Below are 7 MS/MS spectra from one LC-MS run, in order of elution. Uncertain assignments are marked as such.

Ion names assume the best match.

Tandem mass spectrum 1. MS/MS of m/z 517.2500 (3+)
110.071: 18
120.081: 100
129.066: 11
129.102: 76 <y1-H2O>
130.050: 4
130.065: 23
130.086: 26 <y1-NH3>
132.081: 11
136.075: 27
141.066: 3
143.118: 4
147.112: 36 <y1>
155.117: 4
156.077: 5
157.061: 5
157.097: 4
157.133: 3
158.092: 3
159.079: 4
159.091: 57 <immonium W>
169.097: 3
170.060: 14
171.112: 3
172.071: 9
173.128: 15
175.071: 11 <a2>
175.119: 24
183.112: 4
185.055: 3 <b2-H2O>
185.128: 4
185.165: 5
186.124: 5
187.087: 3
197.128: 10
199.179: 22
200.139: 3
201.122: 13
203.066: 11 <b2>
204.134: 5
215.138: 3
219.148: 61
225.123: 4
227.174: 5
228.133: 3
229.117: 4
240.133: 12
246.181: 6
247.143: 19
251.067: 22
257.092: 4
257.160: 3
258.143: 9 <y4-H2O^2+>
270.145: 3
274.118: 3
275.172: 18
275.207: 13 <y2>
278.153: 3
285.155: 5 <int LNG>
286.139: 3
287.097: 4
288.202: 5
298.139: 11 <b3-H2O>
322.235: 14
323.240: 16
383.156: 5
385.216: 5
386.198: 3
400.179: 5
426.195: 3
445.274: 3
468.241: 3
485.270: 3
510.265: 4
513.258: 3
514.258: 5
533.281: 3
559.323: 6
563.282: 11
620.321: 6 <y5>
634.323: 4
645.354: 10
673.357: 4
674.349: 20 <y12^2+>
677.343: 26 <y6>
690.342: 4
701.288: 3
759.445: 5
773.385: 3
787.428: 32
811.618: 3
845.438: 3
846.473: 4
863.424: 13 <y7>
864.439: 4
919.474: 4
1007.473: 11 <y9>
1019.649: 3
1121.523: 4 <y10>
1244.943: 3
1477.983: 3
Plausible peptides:
1. N[+0.9840]SLLNGSWGSEEKK, highly likely
Mods: deamidation on N1; Bond coverage: 8 of 13; Source protein: Galectin-4 (LGALS4, P56470)

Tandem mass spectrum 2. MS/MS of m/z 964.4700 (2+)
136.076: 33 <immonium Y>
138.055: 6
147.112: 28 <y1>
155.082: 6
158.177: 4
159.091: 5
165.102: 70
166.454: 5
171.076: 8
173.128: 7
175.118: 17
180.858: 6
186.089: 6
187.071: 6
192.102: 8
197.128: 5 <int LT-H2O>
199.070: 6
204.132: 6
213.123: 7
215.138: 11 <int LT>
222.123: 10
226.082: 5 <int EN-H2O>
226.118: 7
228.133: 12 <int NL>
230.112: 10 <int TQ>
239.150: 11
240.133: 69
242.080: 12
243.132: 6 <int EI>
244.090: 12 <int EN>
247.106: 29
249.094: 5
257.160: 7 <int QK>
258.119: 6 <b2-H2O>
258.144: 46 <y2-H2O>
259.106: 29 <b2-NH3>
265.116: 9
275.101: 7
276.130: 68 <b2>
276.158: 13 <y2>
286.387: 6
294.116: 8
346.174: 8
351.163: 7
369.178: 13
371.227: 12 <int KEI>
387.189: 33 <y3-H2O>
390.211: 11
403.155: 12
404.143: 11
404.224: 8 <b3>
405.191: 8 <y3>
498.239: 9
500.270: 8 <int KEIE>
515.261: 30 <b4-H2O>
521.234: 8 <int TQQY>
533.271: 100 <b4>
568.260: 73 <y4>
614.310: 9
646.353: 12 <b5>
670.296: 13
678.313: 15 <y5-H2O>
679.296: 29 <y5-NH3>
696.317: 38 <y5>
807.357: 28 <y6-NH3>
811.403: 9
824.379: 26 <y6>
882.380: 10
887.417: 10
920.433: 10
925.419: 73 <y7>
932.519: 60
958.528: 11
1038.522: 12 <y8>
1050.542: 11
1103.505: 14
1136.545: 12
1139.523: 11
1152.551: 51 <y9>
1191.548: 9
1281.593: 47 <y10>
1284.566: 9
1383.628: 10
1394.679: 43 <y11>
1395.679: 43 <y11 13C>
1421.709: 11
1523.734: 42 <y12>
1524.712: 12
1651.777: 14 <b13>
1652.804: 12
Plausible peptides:
1. FQKEIENLTQQYEEK at M+1, highly likely
Mods: none; Bond coverage: 13 of 14; Source protein: Myosin-11 (MYH11, P35749)

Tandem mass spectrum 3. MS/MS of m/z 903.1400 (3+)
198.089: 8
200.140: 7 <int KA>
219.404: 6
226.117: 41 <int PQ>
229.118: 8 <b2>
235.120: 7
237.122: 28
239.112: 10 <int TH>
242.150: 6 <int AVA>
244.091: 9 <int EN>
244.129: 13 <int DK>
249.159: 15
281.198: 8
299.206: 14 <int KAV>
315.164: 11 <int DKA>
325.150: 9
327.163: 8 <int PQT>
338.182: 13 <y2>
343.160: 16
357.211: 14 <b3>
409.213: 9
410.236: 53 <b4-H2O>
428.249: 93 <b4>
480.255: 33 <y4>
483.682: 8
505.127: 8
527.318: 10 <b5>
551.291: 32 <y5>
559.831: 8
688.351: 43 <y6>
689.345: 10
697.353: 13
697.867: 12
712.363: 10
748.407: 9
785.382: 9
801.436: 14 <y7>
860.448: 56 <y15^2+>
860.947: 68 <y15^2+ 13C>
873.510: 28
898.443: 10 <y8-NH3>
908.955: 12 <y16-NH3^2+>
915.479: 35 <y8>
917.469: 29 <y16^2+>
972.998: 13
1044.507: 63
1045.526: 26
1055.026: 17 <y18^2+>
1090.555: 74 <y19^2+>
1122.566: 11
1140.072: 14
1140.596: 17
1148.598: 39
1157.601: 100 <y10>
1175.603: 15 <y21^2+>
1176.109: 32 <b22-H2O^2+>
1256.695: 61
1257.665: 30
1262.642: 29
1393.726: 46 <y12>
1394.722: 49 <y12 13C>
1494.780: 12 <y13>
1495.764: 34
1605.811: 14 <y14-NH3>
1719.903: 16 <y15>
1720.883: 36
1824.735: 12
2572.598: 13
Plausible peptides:
1. IDKAVAFQNPQTHVIENLHAAAYR at M+1, highly likely
Mods: none; Bond coverage: 16 of 23; Source protein: Cytochrome b-c1 complex subunit 2, mitochondrial (UQCRC2, P22695)

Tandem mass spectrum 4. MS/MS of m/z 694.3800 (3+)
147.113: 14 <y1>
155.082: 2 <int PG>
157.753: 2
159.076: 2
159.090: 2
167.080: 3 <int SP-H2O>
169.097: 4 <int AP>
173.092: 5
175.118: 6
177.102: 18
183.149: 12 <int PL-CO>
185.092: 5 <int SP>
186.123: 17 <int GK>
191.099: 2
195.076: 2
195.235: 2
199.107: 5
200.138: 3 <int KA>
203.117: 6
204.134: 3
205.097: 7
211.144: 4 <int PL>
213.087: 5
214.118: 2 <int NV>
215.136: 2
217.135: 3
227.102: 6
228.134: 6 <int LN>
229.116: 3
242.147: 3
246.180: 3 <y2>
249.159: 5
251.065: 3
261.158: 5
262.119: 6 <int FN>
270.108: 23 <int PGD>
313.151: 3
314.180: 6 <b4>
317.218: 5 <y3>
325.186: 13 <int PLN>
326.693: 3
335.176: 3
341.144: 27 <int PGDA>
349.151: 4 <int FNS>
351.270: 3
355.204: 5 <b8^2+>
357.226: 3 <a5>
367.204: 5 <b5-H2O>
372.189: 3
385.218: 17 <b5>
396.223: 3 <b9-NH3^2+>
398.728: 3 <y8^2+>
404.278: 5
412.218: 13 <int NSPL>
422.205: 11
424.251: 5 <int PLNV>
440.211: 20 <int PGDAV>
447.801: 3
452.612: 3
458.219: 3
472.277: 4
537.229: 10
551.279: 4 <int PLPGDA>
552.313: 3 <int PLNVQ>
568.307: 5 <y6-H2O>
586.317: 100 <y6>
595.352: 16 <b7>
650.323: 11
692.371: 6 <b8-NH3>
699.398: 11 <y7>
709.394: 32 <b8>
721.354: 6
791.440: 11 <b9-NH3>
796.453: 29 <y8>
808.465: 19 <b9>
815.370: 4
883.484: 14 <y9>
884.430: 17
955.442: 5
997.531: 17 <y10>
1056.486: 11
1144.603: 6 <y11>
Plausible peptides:
1. GAGKAPLNVQFNSPLPGDAVK at M+1, highly likely
Mods: none; Bond coverage: 14 of 20; Source protein: Filamin-B (FLNB, O75369)

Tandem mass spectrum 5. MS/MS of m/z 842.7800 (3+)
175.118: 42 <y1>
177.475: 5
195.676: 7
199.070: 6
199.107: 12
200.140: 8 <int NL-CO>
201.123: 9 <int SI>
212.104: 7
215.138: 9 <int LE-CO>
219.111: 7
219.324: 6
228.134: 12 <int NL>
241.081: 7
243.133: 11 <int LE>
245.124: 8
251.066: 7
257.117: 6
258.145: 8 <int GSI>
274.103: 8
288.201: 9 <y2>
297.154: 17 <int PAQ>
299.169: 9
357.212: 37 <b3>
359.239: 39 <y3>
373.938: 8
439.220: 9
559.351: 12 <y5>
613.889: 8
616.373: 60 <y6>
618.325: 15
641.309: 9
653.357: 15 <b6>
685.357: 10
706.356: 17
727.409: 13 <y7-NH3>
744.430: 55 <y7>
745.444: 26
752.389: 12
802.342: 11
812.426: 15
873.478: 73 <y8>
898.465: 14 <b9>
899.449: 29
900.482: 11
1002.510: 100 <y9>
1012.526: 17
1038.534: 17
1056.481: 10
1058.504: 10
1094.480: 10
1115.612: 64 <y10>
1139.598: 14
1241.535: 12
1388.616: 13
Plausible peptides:
1. KLDPAQSASRENLLEEQGSIALR at M+1, more likely than not
2. KLDPAQSASREN[+0.9840]LLEEQGSIALR, less likely
Source protein: Spectrin alpha chain, non-erythrocytic 1 (SPTAN1, Q13813)

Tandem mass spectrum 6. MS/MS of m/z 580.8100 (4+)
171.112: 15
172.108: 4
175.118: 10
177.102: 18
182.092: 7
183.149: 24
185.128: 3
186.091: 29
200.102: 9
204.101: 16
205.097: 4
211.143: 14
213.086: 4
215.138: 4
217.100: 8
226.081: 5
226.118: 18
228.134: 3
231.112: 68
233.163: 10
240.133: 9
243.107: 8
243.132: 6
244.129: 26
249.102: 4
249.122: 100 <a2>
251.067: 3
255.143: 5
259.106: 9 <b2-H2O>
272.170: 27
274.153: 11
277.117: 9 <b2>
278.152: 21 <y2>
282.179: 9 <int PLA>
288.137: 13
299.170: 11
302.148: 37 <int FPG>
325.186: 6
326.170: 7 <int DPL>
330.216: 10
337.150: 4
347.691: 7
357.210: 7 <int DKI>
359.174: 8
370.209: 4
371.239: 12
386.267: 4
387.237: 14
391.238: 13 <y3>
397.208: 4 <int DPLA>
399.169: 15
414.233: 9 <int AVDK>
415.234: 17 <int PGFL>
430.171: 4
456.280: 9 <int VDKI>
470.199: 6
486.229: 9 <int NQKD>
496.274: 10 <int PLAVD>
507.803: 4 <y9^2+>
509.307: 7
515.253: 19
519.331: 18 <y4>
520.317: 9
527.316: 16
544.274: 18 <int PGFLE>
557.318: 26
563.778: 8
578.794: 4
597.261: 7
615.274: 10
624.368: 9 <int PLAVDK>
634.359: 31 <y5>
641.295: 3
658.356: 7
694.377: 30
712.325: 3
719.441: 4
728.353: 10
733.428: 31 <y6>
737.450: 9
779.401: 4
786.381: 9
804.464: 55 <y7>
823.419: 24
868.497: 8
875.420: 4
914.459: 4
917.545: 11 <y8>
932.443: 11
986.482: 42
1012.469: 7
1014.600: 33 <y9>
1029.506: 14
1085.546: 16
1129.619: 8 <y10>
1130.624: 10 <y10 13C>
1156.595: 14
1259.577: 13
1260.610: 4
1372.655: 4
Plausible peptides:
1. EFPGFLENQKDPLAVDKIMK at M+1, highly likely
Mods: none; Bond coverage: 10 of 19; Source protein: Protein S100-A10 (S100A10, P60903)

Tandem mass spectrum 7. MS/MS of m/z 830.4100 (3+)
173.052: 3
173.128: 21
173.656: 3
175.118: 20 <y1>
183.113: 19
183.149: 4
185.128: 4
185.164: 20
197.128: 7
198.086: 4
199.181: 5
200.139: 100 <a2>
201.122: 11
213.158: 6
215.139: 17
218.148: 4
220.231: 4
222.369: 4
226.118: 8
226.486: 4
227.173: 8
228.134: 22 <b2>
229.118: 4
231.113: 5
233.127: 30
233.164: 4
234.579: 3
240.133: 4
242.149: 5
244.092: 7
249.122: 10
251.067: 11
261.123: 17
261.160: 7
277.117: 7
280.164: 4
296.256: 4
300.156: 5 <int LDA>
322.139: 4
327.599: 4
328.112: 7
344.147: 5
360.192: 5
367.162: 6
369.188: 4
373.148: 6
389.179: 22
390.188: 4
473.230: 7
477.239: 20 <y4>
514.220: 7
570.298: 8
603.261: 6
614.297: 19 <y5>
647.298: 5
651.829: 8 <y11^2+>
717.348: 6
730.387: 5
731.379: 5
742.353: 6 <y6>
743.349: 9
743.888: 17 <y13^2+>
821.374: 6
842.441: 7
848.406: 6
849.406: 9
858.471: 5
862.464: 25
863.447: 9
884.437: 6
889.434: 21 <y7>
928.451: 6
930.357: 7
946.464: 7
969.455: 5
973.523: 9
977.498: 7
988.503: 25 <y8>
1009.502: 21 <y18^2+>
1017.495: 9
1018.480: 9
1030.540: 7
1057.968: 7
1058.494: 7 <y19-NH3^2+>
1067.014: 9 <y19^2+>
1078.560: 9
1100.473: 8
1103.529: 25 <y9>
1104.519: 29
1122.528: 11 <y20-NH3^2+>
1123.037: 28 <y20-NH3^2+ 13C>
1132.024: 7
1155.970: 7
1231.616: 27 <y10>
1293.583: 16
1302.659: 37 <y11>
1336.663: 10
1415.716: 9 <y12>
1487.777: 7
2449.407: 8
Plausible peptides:
1. NIQDTSDLDAIAKDVFQHSQSR at M+1, highly likely
Mods: none; Bond coverage: 14 of 21; Source protein: Constitutive coactivator of PPAR-gamma-like protein 1 (FAM120A, Q9NZB2)

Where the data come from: The sample was sourced from Homo sapiens. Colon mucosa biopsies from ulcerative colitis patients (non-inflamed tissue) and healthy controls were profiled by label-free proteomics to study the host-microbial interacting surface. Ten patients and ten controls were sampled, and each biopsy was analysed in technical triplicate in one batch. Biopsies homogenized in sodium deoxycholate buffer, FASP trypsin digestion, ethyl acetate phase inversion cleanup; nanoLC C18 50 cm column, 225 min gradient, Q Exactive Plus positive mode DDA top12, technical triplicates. Sample details: material: colon mucosa biopsy (sigmoid); clinical group: ulcerative colitis (non-inflamed tissue); method: nanoLC C18, Q Exactive Plus, positive DDA, label-free. Protein digestion was performed with trypsin. Acquired with HCD fragmentation.